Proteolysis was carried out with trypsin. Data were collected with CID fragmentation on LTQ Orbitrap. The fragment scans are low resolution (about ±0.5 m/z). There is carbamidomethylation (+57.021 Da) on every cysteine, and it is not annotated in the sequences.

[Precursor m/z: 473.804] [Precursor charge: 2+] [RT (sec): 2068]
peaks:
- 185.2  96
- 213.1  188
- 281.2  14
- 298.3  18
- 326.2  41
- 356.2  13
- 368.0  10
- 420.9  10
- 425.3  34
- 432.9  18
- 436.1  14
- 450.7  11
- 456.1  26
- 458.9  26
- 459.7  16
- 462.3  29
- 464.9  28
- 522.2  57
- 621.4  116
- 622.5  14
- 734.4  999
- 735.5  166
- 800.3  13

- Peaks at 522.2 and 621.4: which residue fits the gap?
  The gap equals 99.2 and corresponds to valine (V), which has a residue mass of 99.1.

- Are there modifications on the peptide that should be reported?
  No, nothing to report.

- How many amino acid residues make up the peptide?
  8 residues long.

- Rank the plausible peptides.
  {"LVLVFVEK": "99%"}

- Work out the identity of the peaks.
  185.2 [a2], 213.1 [b2], 326.2 [b3], 425.3 [b4], 464.9 [parent-H2O 2+], 522.2 [y4], 621.4 [y5], 622.5 [y5 13C], 734.4 [y6], 735.5 [y6 13C]

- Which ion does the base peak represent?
  Ion: y6. m/z: 734.4. Corresponds to the last 6 residues (LVFVEK), charge 1+.

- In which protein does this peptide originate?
  Probable eukaryotic initiation factor 4A (Tb10.61.2130, Q388E8), residues 414 to 421.